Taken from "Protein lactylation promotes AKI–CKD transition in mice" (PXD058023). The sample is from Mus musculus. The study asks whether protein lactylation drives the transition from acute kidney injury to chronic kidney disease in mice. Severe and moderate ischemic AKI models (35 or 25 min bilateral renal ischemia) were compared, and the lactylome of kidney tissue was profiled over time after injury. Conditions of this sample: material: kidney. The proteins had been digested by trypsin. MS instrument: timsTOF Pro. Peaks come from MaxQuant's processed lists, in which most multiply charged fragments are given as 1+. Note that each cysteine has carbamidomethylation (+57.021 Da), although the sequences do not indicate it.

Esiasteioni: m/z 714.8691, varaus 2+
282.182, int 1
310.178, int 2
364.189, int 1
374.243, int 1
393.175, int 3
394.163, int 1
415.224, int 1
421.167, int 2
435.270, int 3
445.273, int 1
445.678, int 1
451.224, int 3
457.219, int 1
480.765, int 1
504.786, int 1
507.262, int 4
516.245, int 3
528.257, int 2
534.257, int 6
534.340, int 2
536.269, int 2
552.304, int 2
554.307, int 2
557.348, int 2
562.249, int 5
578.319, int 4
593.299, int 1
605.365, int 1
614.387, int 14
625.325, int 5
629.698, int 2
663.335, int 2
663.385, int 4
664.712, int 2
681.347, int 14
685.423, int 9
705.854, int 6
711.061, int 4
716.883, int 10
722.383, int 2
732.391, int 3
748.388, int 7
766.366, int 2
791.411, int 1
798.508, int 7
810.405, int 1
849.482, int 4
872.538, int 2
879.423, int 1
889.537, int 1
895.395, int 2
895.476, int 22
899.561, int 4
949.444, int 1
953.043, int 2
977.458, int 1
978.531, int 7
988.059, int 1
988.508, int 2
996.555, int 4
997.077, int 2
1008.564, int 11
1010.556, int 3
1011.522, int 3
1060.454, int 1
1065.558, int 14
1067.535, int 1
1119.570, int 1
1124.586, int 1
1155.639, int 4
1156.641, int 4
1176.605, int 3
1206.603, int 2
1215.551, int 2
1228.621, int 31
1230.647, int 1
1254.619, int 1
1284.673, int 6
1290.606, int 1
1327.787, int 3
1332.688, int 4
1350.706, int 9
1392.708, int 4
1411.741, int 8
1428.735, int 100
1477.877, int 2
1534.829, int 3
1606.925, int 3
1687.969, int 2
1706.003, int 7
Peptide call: GSEFLK(hib)EELYK
Match confidence: 90%
Mods: hydroxyisobutyrylation on K6; Molecular formula: C66H101N13O22; Theoretical neutral mass: 1427.7184 Da; Error: +3.7 ppm; Share of listed intensity explained: 45%; Bond coverage: 7 of 10
Peak assignments: y2 +YK 310.178 | y4 +EL 552.304 | y5 +E 681.347 | y6 +K(hib) 895.476 | y7 +L 1008.564 | y7 2+ 504.786 | y8 +F 1155.639 | y8 2+ 578.319 | y9 +E 1284.673 | b4 421.167 | b5 +L 534.257 | b6 +K(hib) 748.388 | b9 +EEL 1119.570 | y5-H2O 663.335 | b5-H2O 516.245 | a4 393.175 | p-H2O 2+ 705.854 | p 1428.735 | y8 13C 1156.641